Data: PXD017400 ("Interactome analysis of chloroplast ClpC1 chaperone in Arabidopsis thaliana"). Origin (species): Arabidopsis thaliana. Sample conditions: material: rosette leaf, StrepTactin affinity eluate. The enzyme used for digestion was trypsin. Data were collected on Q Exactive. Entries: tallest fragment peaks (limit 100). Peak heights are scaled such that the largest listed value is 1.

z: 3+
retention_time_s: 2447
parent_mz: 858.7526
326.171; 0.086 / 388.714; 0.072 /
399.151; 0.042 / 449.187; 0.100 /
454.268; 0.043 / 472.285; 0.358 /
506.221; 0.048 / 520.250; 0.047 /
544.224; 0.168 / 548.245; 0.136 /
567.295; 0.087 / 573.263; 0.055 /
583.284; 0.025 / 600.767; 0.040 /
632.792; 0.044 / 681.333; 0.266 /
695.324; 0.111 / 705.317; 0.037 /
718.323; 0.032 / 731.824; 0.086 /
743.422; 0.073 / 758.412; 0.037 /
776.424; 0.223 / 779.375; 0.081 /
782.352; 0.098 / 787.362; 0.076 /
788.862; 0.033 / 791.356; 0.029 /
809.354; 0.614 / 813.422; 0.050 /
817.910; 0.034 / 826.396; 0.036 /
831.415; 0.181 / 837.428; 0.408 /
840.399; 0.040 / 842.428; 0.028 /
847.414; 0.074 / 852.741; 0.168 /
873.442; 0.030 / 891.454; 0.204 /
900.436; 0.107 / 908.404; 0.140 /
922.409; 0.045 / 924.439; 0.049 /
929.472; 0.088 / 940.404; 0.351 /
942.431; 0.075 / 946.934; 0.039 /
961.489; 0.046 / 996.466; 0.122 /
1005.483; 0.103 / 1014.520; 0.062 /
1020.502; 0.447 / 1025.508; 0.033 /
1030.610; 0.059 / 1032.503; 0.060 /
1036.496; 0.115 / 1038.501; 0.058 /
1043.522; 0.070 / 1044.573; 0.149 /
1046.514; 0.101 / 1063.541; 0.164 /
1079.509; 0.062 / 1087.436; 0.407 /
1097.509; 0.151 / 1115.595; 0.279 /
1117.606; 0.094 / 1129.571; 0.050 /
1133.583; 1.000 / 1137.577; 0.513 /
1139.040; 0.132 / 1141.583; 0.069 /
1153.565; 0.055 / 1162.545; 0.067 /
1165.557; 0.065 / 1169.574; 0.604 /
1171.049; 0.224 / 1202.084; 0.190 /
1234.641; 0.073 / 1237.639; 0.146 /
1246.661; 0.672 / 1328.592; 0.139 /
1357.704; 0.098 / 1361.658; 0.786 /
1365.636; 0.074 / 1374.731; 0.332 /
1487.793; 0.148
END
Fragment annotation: 776.424 y7+, 388.714 y7++, 891.454 y8+, 1020.502 y9+, 1133.583 y10+, 567.295 y10++, 1246.661 y11+, 1374.731 y12+, 1487.793 y13+, 817.910 y14++, 1063.541 y18++, 1169.574 y20++, 548.245 b5+, 695.324 b6+, 809.354 b7+, 940.404 b8+, 1087.436 b9+, 544.224 b9++, 600.767 b10++, 1328.592 b11+, 1171.049 b20++, 758.412 y7-H2O+, 873.442 y8-H2O+, 1357.704 y12-NH3+, 1005.483 y17-NH3++, 1137.577 y20-CH4SO++, 791.356 b7-H2O+, 1162.545 b20-NH3++, 520.250 a5+, 852.741 prec-H2O+++
Peptide: (+27.99)-AHPDVFNMM(+15.99)LQILEDGRLTDSK [fairly confident, 85%]
Modifications: formylation on the N-terminus and oxidation on M9 | Molecular formula: C110H176N30O37S2 | Precursor error: +4.1 ppm | Share of listed intensity explained: 55% | Bonds covered: 14 of 21